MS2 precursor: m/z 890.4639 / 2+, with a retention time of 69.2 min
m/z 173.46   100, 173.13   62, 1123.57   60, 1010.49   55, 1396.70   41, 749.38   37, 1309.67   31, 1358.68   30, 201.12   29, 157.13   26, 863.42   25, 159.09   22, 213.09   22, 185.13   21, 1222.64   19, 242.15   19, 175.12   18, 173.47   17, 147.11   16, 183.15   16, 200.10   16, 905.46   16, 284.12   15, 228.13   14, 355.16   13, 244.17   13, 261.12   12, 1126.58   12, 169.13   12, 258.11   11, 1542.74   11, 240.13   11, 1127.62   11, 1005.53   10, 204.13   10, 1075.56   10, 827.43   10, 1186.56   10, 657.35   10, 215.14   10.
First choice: AIAQSSVIFNPC[Carbamidomethyl]LFGR (prob. 0.99)
Modifications: carbamidomethylation on C12
Calculated monoisotopic mass: 1778.9138 Da
Precursor error: -0.3 ppm
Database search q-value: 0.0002
Observed mass: 1778.913 Da
Order not fixed by the main ion series: A1-I2, A3-Q4, P11-G15
Interpreted peaks:
175.12: y1
749.38: y6
863.42: y7
1010.49: y8
1123.57: y9
1222.64: y10
1309.67: y11
1396.70: y12
185.13: b2
657.35: b7
157.13: a2

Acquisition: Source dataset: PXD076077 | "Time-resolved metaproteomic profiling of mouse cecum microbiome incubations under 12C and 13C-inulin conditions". The peptides come from proteins digested with trypsin. Instrument: Orbitrap Fusion, HCD.